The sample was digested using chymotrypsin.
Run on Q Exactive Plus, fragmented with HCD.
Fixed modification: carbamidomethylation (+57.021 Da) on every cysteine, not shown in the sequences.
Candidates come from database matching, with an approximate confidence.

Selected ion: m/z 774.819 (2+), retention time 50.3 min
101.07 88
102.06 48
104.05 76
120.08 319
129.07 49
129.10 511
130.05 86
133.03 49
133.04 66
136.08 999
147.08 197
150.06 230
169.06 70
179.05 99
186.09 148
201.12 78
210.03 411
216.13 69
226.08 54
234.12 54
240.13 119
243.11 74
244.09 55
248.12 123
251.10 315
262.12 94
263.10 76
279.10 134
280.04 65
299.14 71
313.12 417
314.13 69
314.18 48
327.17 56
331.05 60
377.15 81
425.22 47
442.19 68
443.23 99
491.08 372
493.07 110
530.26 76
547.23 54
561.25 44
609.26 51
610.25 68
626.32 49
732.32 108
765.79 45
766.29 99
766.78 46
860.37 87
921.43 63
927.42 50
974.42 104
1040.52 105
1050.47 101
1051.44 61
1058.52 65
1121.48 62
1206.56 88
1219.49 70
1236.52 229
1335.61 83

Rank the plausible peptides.
GQKESSDQNFDYM
ID confidence: 99%

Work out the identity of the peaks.
101.07  imm(Q)
102.06  imm(E)
104.05  imm(M)
120.08  imm(F)
136.08  imm(Y)
150.06  y1
169.06  b2-NH3
186.09  b2
234.12  internal-NF-CO
243.11  internal-QN
244.09  internal-DQ
251.10  internal-DY-CO
262.12  internal-NF
263.10  internal-FD
279.10  internal-DY
313.12  y2
314.18  b3
377.15  internal-NFD
425.22  b4-H2O
443.23  b4
530.26  b5
561.25  b10++
610.25  b11-NH3++
732.32  b7
766.29  prec-NH3++
860.37  b8
974.42  b9
1121.48  b10
1219.49  b11-NH3
1236.52  b11

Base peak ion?
The m/z 136.08 peak is imm(Y), meaning the immonium ion of tyrosine.